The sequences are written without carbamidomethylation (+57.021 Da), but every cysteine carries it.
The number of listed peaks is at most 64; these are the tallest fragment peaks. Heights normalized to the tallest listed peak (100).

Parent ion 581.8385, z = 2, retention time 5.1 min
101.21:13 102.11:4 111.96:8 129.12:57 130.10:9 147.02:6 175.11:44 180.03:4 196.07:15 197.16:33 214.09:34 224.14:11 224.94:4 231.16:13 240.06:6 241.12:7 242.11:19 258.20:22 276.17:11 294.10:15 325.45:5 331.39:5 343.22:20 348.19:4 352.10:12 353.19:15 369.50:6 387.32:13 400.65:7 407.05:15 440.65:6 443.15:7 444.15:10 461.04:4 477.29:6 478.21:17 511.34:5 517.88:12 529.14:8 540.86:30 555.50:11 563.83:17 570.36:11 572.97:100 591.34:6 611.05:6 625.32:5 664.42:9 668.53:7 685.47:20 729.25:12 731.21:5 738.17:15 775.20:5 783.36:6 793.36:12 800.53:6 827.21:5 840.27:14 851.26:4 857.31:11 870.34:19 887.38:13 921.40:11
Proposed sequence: KFSDIQIRR
Certainty: confident, 99%
Mods: none
Matched intensity: 37%
Stretches of unproven order: none
Peak labels: a1 (101.21); y1 (175.11); b2-18 (258.20); b2 (276.17); y2 (331.39); y5^2+ (343.22); y6^2+ (400.65); y3 (444.15); b4-17 (461.04); b4 (478.21); y8^2+ (517.88); prec-18^2+ (572.97); b5 (591.34); y5-17 (668.53); y5 (685.47); y6-17 (783.36); y6 (800.53); y7 (887.38)

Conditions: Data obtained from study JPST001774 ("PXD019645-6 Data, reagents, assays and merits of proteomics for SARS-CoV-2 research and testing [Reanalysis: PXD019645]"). The enzyme used for digestion was trypsin. The mass spectrometer used for acquisition was Orbitrap Fusion Lumos. Expect fragment mass errors of up to 0.5 m/z.